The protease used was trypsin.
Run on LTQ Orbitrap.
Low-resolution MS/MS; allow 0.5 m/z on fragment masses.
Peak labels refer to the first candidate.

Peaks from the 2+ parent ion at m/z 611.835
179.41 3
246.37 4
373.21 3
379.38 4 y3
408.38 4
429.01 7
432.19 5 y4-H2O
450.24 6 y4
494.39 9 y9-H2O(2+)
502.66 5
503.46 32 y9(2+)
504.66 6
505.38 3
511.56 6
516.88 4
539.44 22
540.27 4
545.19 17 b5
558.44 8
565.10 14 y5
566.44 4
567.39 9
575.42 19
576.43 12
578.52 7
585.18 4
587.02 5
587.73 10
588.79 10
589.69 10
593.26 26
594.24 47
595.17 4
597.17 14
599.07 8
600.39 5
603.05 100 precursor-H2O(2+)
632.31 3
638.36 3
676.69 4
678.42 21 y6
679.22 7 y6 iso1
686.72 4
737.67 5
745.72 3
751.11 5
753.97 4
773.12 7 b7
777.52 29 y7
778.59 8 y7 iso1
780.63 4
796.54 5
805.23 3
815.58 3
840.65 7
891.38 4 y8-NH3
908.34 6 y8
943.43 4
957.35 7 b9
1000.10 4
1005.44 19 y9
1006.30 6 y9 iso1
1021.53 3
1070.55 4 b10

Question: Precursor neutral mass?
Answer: By the relation M = (m/z − 1.00728) × 2, M is 1221.655 Da.

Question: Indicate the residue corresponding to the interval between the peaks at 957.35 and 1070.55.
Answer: Between the peaks lies a gap of 113.20, matching leucine or isoleucine (L/I), for which the residue mass is 113.08.

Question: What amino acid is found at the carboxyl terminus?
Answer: That is lysine (K).

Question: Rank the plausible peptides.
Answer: C[+57.0215]GPMVLDALIK[+6.0201]
Estimated probability: 0.99

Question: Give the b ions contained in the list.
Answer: b5, b7, b9 and b10.

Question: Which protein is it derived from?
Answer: Succinate dehydrogenase [ubiquinone] iron-sulfur subunit, mitochondrial (Sdhb, Q9CQA3), residues 70 to 80.